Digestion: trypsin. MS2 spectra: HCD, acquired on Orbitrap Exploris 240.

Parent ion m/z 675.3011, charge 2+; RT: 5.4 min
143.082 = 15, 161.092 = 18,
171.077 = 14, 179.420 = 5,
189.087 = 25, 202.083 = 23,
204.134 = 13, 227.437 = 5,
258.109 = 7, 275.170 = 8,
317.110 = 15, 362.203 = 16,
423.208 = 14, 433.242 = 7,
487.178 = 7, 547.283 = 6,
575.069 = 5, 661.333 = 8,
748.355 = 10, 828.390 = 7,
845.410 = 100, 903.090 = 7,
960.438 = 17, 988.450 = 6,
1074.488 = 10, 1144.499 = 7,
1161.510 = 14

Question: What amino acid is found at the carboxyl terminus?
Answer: K, lysine.

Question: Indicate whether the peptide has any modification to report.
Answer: None to report.

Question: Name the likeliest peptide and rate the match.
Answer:
1. STSNDPSNNASAGK - almost certain, 99%

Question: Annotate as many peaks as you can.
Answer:
| m/z | ion |
|---|---|
| 204.134 | y2 |
| 275.170 | y3 |
| 362.203 | y4 |
| 433.242 | y5 |
| 547.283 | y6 |
| 661.333 | y7 |
| 748.355 | y8 |
| 845.410 | y9 |
| 423.208 | y9^2 |
| 960.438 | y10 |
| 1074.488 | y11 |
| 1161.510 | y12 |
| 189.087 | b2 |
| 828.390 | y9-NH3 |
| 1144.499 | y12-NH3 |
| 171.077 | b2-H2O |
| 258.109 | b3-H2O |
| 487.178 | b5-H2O |
| 161.092 | a2 |
| 202.083 | SN internal |
| 317.110 | SND internal |

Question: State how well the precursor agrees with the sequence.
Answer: Calc. m/z 675.3000, error +1.6 ppm.

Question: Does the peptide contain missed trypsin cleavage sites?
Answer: Zero missed sites.